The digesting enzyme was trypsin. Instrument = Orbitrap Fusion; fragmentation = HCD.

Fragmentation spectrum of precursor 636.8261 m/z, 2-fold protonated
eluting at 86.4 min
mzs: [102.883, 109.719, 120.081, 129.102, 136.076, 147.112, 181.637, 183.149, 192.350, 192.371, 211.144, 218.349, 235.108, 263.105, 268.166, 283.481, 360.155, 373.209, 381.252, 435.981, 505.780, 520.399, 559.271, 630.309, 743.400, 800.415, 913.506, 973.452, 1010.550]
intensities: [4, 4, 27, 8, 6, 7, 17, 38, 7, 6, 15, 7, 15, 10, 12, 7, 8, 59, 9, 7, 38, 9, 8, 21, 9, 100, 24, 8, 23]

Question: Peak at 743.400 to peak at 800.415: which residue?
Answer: Gap: 57.015 | Match: glycine (G) | Residue mass: 57.021

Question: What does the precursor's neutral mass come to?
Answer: It is 1271.638 Da, since (m/z − 1.00728) × 2 gives that value.

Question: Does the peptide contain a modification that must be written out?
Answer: None.

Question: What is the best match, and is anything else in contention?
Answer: FDPLGLAADPEK (confidence 0.99)

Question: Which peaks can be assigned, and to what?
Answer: 120.081 F immonium, 129.102 y1-H2O, 147.112 y1, 183.149 internal PL-CO, 211.144 internal PL, 235.108 a2, 263.105 b2, 268.166 internal PLG, 360.155 b3, 373.209 y3, 381.252 internal PLGL, 505.780 y10^2, 559.271 y5, 630.309 y6, 743.400 y7, 800.415 y8, 913.506 y9, 1010.550 y10

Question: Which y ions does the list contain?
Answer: y1, y3, y5, y6, y7, y8, y9 and y10.

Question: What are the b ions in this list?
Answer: b2 and b3.

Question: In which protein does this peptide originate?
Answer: Chlorophyll a-b binding protein CP29.1, chloroplastic (LHCB4.1, Q07473), residues 223 to 234; number of other genes with the same peptide: 3.

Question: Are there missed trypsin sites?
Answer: None were missed.